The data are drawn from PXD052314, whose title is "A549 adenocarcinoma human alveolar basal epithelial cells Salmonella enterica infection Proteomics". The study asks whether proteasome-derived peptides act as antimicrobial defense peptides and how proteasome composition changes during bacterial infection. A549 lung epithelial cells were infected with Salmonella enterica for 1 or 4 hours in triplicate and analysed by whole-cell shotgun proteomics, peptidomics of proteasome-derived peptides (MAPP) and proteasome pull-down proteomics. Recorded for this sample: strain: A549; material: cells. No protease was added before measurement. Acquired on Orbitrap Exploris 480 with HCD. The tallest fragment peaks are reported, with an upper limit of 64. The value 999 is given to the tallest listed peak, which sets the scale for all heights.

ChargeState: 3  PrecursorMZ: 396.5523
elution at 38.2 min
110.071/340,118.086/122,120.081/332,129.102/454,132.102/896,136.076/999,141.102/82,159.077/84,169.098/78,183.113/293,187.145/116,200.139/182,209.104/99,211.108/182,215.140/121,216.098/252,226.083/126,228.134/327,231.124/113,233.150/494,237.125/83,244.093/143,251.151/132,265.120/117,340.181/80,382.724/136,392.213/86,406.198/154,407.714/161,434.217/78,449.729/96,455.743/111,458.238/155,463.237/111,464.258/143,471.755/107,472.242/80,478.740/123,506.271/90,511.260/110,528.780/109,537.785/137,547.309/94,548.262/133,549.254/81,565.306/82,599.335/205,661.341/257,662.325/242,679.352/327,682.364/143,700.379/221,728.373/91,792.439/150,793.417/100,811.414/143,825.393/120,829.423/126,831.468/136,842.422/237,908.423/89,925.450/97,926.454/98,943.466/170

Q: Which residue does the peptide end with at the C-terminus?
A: Leucine or isoleucine, symbol L/I.

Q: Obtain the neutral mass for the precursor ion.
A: From (m/z − 1.00728) × 3 we get 1186.635 Da.

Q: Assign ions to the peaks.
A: 136.076 Imm-Y, 132.102 y1, 233.150 y2, 110.071 Imm-H, 228.134 b2, 679.352 b6, 661.341 b6-H2O, 216.098 int. NE-CO, 662.325 b6-NH3, 211.108 b2-NH3, 200.139 a2, 792.439 b7, 244.093 int. NE, 537.785 y9²⁺, 831.468 y7, 251.151 int. HL, 226.083 int. NE-H2O, 215.140 y2-H2O, 265.120 int. YT, 528.780 b9²⁺, 471.755 y8-H2O²⁺, 237.125 int. YT-CO, 472.242 y8-NH3²⁺, 340.181 b6²⁺

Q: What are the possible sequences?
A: LNEGKHLYTL [99%]

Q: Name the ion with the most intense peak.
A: It is Imm-Y at m/z 136.076: the immonium ion of tyrosine.

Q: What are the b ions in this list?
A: b2, b6, b7 and b9.